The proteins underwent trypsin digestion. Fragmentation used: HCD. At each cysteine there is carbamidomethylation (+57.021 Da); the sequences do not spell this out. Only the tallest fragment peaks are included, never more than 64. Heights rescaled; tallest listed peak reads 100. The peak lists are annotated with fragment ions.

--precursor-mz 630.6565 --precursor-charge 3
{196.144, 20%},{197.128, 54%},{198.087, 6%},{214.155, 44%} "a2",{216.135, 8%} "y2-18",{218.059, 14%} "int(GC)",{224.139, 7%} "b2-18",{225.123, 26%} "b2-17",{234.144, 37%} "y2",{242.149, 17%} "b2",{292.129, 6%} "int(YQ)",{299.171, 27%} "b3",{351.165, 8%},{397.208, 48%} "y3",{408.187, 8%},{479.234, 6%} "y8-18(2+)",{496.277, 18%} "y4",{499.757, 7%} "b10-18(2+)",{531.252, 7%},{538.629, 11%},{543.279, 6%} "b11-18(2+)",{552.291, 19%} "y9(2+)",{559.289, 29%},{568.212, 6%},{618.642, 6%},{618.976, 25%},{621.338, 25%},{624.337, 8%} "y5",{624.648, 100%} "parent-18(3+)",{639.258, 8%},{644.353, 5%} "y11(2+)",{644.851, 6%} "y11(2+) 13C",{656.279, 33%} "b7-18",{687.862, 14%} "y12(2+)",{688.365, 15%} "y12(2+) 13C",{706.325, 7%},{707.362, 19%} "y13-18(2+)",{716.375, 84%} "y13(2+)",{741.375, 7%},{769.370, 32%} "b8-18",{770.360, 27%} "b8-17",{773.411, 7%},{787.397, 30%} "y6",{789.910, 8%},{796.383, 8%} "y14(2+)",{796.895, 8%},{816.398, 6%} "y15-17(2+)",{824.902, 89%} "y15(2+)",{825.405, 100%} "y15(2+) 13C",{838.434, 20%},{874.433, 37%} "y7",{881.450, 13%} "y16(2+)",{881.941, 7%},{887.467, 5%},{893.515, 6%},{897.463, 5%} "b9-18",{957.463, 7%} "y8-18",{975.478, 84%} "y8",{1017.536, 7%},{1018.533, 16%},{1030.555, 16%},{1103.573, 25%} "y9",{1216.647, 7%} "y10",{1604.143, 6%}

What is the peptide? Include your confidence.
QLGCGSALKTSYQVYSK, 99%

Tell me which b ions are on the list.
b2 and b3.

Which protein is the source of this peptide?
Scavenger receptor cysteine-rich type 1 protein M130 (CD163, Q86VB7), residues 413 to 429.

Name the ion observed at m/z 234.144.
The annotation at m/z 234.144 is y2, which stands for the last 2 residues (SK), charge 1+.

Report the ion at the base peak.
m/z 624.648 is parent-18(3+): the whole peptide after loss of water.